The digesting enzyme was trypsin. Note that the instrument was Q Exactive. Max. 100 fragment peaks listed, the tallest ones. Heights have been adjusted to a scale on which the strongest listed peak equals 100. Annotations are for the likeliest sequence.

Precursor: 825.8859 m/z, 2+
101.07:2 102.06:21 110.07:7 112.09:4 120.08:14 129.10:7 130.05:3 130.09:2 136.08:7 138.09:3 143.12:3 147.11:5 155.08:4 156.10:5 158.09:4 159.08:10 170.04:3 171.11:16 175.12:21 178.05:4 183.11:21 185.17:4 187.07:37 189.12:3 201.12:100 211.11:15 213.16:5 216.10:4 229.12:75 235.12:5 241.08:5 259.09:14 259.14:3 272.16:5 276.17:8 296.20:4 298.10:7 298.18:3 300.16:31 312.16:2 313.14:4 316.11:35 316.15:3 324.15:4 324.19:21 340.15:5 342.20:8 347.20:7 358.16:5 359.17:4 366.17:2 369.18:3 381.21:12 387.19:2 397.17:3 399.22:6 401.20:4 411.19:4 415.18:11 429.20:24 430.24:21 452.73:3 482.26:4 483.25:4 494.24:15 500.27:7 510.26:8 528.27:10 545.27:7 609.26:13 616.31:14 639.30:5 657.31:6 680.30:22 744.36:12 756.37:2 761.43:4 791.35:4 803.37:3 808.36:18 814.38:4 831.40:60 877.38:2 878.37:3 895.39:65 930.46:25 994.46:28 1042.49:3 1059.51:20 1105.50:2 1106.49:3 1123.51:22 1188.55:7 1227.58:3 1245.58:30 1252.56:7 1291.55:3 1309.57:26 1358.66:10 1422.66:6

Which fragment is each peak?
175.12 = y1+; 276.17 = y2+; 347.20 = y3+; 494.24 = y4+; 609.26 = y5+; 680.30 = y6+; 808.36 = y7+; 895.39 = y8+; 994.46 = y9+; 1123.51 = y10+; 1252.56 = y11+; 1309.57 = y12+; 1422.66 = y13+; 229.12 = b2+; 342.20 = b3+; 399.22 = b4+; 528.27 = b5+; 657.31 = b6+; 756.37 = b7+; 158.09 = y1-NH3+; 259.14 = y2-NH3+; 430.24 = y4-CH4SO+; 545.27 = y5-CH4SO+; 616.31 = y6-CH4SO+; 744.36 = y7-CH4SO+; 831.40 = y8-CH4SO+; 877.38 = y8-H2O+; 878.37 = y8-NH3+; 930.46 = y9-CH4SO+; 1059.51 = y10-CH4SO+; 1105.50 = y10-H2O+; 1106.49 = y10-NH3+; 1188.55 = y11-CH4SO+; 1245.58 = y12-CH4SO+; 1291.55 = y12-H2O+; 1358.66 = y13-CH4SO+; 211.11 = b2-H2O+; 324.19 = b3-H2O+; 381.21 = b4-H2O+; 510.26 = b5-H2O+; 639.30 = b6-H2O+; 102.06 = a1+; 201.12 = a2+; 500.27 = a5+; 143.12 = int LG-CO; 159.08 = int GE-CO; 171.11 = int LG; 185.17 = int VL-CO; 187.07 = int GE; 213.16 = int VL; 216.10 = int SQ; 241.08 = int EE-H2O; 259.09 = int EE; 298.10 = int GEE-H2O; 300.16 = int LGE; 316.11 = int GEE; 316.15 = int EVS; 340.15 = int EEV-H2O; 358.16 = int EEV; 415.18 = int GEEV; 429.20 = int LGEE; 101.07 = immonium Q; 112.09 = immonium R-NH3

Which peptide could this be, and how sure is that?
EVLGEEVSQADM(ox)ATR 99%